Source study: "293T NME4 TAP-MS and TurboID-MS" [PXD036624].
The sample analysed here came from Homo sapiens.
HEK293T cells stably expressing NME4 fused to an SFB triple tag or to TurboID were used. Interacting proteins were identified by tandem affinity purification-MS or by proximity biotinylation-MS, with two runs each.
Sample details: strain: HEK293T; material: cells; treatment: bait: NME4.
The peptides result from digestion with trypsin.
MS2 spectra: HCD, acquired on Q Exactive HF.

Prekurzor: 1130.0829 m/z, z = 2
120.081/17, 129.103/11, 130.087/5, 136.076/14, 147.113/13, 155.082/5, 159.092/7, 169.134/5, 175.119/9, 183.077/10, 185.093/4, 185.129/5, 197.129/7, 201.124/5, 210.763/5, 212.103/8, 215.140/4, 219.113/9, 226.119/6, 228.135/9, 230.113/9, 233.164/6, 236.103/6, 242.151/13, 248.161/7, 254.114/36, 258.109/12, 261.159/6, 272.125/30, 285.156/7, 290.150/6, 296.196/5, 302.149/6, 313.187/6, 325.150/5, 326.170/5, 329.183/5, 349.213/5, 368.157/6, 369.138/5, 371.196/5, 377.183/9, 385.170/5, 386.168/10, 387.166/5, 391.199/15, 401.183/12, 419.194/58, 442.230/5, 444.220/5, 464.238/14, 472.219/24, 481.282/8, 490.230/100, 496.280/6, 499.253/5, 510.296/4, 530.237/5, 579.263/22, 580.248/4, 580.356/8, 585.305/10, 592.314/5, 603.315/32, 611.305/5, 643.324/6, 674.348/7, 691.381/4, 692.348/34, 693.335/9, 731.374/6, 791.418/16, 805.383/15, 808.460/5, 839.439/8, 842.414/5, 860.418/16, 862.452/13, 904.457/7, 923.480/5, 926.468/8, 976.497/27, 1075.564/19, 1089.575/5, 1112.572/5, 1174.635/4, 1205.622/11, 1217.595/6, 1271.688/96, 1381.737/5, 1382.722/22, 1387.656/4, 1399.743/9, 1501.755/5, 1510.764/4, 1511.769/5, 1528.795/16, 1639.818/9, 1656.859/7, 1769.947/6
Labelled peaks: 120.081 = immonium F, 129.103 = y1-18, 130.087 = y1-17, 147.113 = y1, 169.134 = int. PV-28, 183.077 = b2-18, 185.129 = int. AL, 197.129 = int. PV, 219.113 = int. AF, 226.119 = int. QP, 230.113 = int. QE-28, 242.151 = int. LQ, 248.161 = y2, 254.114 = b3-18, 258.109 = int. QE, 272.125 = b3, 285.156 = int. VNA, 290.150 = int. AFA, 296.196 = int. PVV, 313.187 = int. ALQ, 349.213 = y3, 368.157 = int. QEQ-18, 371.196 = int. LQE, 377.183 = int. SAFA, 386.168 = int. QEQ, 391.199 = a4, 401.183 = b4-18, 419.194 = b4, 442.230 = int. ALQE, 464.238 = y4, 472.219 = b5-18, 481.282 = int. PVVNA, 490.230 = b5, 499.253 = int. LQEQ, 579.263 = y5, 585.305 = b6-18, 603.315 = b6, 692.348 = y6, 731.374 = b7, 791.418 = y7, 842.414 = b8-18, 860.418 = b8, 862.452 = y8, 976.497 = y9, 1075.564 = y10, 1174.635 = y11, 1271.688 = y12, 1381.737 = y13-18, 1382.722 = y13-17, 1399.743 = y13, 1511.769 = y14-17, 1528.795 = y14, 1639.818 = y15-17, 1656.859 = y15, 1769.947 = y16
Leading candidate: [Acetyl]-ASAFALQEQPVVNAVIDDTTK
Confidence in the match: very likely, 85%
Also possible: none
Chemical formula: C99H159N25O35; Monoisotopic mass: 2258.1430 Da; Precursor error: +3.6 ppm; Intensity explained: 76%; From protein: Dihydrolipoyllysine-residue succinyltransferase component of 2-oxoglutarate dehydrogenase complex, mitochondrial (DLST, P36957); Neutral mass: 2258.151 Da; Order not fixed by the main ion series: A1-A3